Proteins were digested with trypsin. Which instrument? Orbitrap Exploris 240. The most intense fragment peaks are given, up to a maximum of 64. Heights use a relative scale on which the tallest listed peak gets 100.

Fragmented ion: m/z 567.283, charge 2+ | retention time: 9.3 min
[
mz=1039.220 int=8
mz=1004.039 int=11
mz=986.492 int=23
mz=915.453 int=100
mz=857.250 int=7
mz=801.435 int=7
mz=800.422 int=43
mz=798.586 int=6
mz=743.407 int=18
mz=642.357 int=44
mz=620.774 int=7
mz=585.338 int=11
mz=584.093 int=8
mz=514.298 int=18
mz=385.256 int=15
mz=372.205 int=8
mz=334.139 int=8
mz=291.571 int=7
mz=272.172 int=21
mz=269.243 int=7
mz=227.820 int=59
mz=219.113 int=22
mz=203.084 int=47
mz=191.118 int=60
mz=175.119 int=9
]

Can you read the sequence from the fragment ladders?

For precursor m/z 567.283 and charge 2+: neutral mass 1132.551 Da.

Starting from water plus a proton (19.018), the y series reads from the C-terminus:
y1 175.119: +156.101 = R
y2 272.172: +97.053 = P
y3 385.256: +113.084 = L/I
y4 514.298: +129.042 = E
y5 585.338: +71.040 = A
y6 642.357: +57.019 = G
y7 743.407: +101.050 = T
y8 800.422: +57.015 = G
y9 915.453: +115.031 = D
y10 986.492: +71.039 = A
Intact peptide (MH+) less the final y ion: 147.07 = F

b series, read from the N-terminus, beginning at a proton (1.007):
b2 219.113: +218.106 = a gap that fits A + F (order open)
b3 334.139: +115.026 = D

Match: FADGTGAEIPR, calculated mass 1132.551 Da. The mass differences alone cannot distinguish L from I.

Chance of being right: 0.99
Matched peaks:
y1	175.119
a2	191.118
b2	219.113
y2	272.172
b3	334.139
y7++	372.205
y3	385.256
y4	514.298
y5	585.338
y6	642.357
y7	743.407
y8	800.422
y9	915.453
y10	986.492